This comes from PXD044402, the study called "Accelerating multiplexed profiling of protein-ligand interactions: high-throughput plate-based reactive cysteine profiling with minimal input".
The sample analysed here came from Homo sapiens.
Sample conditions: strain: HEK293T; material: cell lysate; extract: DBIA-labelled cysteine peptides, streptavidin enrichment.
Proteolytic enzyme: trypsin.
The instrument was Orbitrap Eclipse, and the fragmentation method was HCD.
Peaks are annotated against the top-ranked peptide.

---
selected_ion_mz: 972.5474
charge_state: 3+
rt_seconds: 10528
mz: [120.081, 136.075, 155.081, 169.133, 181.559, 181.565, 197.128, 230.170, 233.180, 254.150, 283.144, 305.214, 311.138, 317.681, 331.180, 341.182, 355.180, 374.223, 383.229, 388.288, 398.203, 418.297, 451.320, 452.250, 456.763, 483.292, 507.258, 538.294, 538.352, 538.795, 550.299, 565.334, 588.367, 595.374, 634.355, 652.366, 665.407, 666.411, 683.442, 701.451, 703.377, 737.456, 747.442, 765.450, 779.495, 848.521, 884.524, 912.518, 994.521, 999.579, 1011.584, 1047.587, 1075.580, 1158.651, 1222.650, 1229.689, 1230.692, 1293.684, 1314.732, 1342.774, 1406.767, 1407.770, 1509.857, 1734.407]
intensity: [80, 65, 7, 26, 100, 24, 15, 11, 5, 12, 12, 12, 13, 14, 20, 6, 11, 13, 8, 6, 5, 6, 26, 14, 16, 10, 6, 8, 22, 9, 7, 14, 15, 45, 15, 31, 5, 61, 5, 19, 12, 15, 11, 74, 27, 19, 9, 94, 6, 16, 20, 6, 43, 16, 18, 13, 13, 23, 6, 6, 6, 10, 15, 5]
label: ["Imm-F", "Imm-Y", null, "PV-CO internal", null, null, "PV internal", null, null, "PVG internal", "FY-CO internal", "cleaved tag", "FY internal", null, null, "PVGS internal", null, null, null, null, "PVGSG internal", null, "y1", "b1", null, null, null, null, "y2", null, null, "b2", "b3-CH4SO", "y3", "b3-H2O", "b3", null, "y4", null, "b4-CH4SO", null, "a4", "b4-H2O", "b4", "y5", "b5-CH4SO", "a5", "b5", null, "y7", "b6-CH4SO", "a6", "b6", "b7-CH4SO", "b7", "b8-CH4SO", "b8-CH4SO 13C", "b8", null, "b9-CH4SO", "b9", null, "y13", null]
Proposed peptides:
- [TMTpro]-M[Oxidation]LSIFYFAIPVGSGLGYIAGSK[TMTpro] (almost certain)
Modifications: a TMTpro tag on the N-terminus, oxidation on M1 and a TMTpro tag on K22
Share of listed intensity explained: 74%
Bonds covered: 15 of 21
Taxon: Homo sapiens